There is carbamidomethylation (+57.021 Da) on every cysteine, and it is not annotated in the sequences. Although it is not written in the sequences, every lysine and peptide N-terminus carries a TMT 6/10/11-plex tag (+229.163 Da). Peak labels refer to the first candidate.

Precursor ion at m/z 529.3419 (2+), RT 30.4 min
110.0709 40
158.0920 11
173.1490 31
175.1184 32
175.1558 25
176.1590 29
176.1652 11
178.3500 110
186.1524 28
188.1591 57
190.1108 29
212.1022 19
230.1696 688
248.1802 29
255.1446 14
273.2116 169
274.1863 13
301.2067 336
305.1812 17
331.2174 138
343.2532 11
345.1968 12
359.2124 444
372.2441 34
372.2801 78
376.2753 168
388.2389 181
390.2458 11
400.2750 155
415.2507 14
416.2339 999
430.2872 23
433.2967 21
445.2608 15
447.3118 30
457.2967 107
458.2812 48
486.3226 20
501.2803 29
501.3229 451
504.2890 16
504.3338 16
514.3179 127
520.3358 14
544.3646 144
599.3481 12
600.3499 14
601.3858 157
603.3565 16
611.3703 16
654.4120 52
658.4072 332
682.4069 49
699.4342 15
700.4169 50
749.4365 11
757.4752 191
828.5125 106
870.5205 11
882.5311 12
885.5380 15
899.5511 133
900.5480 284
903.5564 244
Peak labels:
* 376.2753 = y1 +K
* 447.3118 = y2 +A
* 544.3646 = y3 +P
* 601.3858 = y4 +G
* 658.4072 = y5 +G
* 757.4752 = y6 +V
* 301.2067 = b1 +A
* 400.2750 = b2 +V
* 457.2967 = b3 +G
* 514.3179 = b4 +G
* 611.3703 = b5 +P
* 682.4069 = b6 +A
* 430.2872 = y2-NH3
* 273.2116 = a1
* 372.2801 = a2
* 486.3226 = a4
* 654.4120 = a6
* 520.3358 = p-H2O(2+)
* 212.1022 = internal GGP
* 230.1696 = whole tag
Best hit: AVGGPAK, probability 99%
Elemental formula: C42[13C]8H86N10[15N]2O12
Calculated monoisotopic mass: 1056.6697 Da
Precursor error: -0.5 ppm
From protein: Mediator of DNA damage checkpoint protein 1 (MDC1, Q14676)
Residues: 555-561

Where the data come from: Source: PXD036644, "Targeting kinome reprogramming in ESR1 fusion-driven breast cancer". The study's record names Homo sapiens and Mus musculus. Recorded for this sample: material: patient-derived xenograft tumor; clinical group: ER-positive breast cancer; fraction: 05. The proteins had been digested by trypsin. Note that the data were acquired on LTQ Orbitrap with HCD fragmentation.